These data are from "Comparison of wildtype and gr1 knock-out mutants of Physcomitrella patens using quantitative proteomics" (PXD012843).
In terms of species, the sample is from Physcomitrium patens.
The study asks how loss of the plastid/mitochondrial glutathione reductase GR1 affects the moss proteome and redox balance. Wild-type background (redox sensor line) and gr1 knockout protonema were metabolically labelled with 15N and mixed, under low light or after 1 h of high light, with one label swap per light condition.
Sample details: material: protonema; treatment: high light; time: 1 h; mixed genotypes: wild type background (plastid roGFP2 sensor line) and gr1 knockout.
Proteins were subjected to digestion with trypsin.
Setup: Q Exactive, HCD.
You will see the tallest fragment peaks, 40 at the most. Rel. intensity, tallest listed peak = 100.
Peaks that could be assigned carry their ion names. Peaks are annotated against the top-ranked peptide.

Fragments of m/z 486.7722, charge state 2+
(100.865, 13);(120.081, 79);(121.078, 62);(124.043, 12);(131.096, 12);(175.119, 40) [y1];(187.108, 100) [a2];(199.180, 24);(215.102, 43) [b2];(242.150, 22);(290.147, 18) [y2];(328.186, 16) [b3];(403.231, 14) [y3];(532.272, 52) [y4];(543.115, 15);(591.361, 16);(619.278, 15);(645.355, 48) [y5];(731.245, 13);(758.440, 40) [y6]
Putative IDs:
* DVLLEIDR	99%
Modifications: none | Chemical formula: C42H73N11O15 | Monoisotopic mass: 971.5288 Da | Matched intensity: 57% | Bonds covered: 6 of 7 | Protein: Methyltransferase (LOC112280962, A9S2J8) | Location: 531-538